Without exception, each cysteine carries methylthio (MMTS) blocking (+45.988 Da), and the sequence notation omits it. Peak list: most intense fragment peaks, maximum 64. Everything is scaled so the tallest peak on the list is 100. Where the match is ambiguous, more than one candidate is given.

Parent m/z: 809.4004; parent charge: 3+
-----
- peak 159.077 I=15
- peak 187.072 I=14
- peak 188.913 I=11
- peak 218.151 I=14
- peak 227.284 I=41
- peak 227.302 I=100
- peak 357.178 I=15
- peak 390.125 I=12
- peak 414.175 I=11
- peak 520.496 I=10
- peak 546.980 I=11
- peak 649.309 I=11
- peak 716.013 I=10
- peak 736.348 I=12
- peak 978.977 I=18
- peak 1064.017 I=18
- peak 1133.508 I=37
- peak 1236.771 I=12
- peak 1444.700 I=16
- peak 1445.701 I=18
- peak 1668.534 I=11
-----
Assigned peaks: 218.151 y2; 649.309 y6; 736.348 y7; 1133.508 y11; 1444.700 y14; 978.977 y18 2+; 1064.017 y20 2+; 187.072 b2; 357.178 b4; 159.077 a2; 1445.701 y14 M+1
What it could be:
1) GEIGIVFEHPTLPGNESGGWMAK [90%]
Modifications: none; Calculated monoisotopic mass: 2425.1736 Da; Bond coverage: 9 of 22; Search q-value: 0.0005

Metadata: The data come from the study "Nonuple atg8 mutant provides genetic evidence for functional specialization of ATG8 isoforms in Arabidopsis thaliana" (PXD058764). Source species: Arabidopsis thaliana. Seedlings in ½ MS or nitrogen-free ½ MS overnight, 50 µM biotin 1 h; streptavidin pull-down, on-bead trypsin digestion; nanoLC C18 120 min gradient, Orbitrap Exploris 480 DDA with FAIMS (CV −45/−60/−75 V). Cleaved with trypsin. MS2 spectra: HCD, acquired on Orbitrap Exploris 480.